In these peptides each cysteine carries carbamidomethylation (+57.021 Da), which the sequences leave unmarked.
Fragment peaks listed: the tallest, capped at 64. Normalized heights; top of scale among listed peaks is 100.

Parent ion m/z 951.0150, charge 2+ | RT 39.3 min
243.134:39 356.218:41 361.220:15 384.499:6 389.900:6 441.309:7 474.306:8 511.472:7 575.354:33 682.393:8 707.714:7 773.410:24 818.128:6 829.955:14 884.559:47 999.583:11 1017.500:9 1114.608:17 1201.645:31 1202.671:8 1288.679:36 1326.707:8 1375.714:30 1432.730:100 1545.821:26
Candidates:
- IEIIGSSSDDPLVTISVR: secure
Chemical formula: C82H141N21O30
Mass error: +0.1 ppm
Peaks accounted for:
243.134 39 b2
356.218 41 b3
361.220 15 y3
384.499 6 unassigned
389.900 6 unassigned
441.309 7 unassigned
474.306 8 y4
511.472 7 unassigned
575.354 33 y5
682.393 8 unassigned
707.714 7 unassigned
773.410 24 y15++
818.128 6 unassigned
829.955 14 y16++
884.559 47 y8
999.583 11 y9
1017.500 9 unassigned
1114.608 17 y10
1201.645 31 y11
1202.671 8 unassigned
1288.679 36 y12
1326.707 8 unassigned
1375.714 30 y13
1432.730 100 y14
1545.821 26 y15

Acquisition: The sample was obtained from Ferrimicrobium acidiphilum DSM 19497. The sample: strain: DSM 19497; material: cells. Enzyme: trypsin. Acquisition details: instrument Orbitrap Fusion, fragmentation HCD.